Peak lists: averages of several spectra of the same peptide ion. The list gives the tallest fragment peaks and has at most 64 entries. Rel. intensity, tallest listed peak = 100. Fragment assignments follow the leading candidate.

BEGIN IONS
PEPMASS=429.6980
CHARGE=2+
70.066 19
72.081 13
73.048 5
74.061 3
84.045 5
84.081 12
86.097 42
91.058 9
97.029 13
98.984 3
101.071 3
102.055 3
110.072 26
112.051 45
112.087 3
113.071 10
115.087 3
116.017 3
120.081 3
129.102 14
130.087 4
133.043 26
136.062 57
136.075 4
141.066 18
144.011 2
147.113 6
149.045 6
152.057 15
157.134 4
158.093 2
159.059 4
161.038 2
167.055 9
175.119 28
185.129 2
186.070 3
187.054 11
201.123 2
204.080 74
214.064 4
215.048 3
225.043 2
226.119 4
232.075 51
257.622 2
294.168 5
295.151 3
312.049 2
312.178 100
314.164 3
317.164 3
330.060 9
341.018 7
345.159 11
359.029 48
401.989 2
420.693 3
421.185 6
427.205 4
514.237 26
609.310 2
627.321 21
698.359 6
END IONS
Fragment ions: [(175.119, "y(1) +R"), (312.178, "y(2) +H"), (427.205, "y(3) +D"), (514.237, "y(4) +S"), (257.622, "y(4)^2"), (627.321, "y(5) +I"), (314.164, "y(5)^2"), (698.359, "y(6) +A"), (232.075, "b(2) +C(+57.02)A"), (345.159, "b(3) +I"), (158.093, "y(1)-NH3"), (294.168, "y(2)-H2O"), (295.151, "y(2)-NH3"), (609.310, "y(5)-H2O"), (214.064, "b(2)-H2O"), (133.043, "a(1)"), (204.080, "a(2)"), (317.164, "a(3)"), (420.693, "p-H2O^2"), (421.185, "p-NH3^2"), (157.134, "int(AI-CO)"), (185.129, "int(AI)"), (201.123, "int(IS)"), (86.097, "L/I immonium"), (110.072, "H immonium"), (112.087, "R-NH3 immonium")]
Possible peptides:
1) C(+57.02)AISDHR (99%)
Calculated monoisotopic mass: 857.3814 Da | Intensity explained: 55% | Cleavages seen: 6 of 6 | Species: Escherichia coli | Order taken from the database: none

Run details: Species of origin: Escherichia coli. MS2 fragmentation method: HCD.